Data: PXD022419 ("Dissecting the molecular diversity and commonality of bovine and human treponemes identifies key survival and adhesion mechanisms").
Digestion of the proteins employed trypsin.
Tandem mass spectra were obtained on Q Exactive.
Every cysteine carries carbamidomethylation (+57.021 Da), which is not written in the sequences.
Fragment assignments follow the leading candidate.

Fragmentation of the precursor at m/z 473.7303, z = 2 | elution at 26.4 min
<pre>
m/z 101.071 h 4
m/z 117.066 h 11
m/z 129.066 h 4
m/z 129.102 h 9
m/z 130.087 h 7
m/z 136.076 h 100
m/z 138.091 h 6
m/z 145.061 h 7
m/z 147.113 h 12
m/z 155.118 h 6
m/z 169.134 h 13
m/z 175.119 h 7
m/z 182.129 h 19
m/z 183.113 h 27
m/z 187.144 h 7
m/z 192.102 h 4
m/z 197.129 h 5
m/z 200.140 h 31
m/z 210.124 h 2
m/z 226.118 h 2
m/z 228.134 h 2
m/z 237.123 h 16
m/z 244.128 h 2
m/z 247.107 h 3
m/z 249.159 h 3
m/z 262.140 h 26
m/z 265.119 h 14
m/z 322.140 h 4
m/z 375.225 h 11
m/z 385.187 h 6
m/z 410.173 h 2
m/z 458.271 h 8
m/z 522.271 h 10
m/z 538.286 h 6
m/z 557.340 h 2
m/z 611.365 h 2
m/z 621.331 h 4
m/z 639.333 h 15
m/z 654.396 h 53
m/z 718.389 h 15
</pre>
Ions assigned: 147.113 [y1 +K] | 262.140 [y2 +D] | 375.225 [y3 +I] | 538.286 [y4 +Y] | 639.333 [y5 +T] | 145.061 [b2 +SG] | 129.102 [y1-H2O] | 130.087 [y1-NH3] | 244.128 [y2-H2O] | 621.331 [y5-H2O] | 117.066 [a2] | 237.123 [internal YT-CO] | 247.107 [internal YT-H2O] | 265.119 [internal YT] | 322.140 [internal GYT] | 136.076 [imm(Y)]
Candidate sequences:
* SGYTYIDK, probability 99%
Modifications: none
Molecular formula: C43H63N9O15
Theoretical neutral mass: 945.4444 Da
Mass error: +1.8 ppm
Matched intensity: 51%
Bond coverage: 6 of 7
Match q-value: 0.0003
Neutral mass: 945.446 Da
Order not fixed by the main ion series: S1-G2